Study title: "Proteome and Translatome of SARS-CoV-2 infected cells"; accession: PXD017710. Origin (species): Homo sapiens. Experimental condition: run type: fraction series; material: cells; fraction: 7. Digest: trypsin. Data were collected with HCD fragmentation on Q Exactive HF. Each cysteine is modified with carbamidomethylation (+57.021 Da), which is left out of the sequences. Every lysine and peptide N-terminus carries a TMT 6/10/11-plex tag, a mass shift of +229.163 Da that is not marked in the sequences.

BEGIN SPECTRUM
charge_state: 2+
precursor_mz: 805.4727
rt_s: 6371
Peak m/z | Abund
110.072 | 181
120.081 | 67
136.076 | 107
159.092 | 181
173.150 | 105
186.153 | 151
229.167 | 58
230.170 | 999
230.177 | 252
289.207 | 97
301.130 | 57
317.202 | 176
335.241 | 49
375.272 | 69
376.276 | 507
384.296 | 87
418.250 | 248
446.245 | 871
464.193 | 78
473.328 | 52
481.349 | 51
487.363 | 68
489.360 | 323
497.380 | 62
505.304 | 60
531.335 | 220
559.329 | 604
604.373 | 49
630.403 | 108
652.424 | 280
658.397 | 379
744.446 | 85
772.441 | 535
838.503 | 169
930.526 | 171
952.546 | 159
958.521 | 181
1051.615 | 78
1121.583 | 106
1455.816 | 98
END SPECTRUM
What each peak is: y1 +K at 376.276, y2 +L at 489.360, y3 +Y at 652.424, y4 +W at 838.503, y5 +N at 952.546, y6 +V at 1051.615, b1 +S at 317.202, b2 +E at 446.245, b3 +L at 559.329, b4 +V at 658.397, b5 +N at 772.441, b6 +W at 958.521, b7 +Y at 1121.583, a1 at 289.207, a2 at 418.250, a3 at 531.335, a4 at 630.403, a5 at 744.446, a6 at 930.526, internal-NW at 301.130, internal-NWY at 464.193, imm(Y) at 136.076, imm(W) at 159.092, tag ion at 230.170
Shortlist: {"SELVNWYLK": "very strong, 99%"}
Calculated monoisotopic mass: 1608.9281 Da; Precursor mass error: +1.7 ppm; Explained intensity: 82%; Cleavages seen: 8 of 8; Protein match: DNA replication licensing factor MCM6 (MCM6, Q14566); Position in protein: 746-754; Order not shown by the fragments: none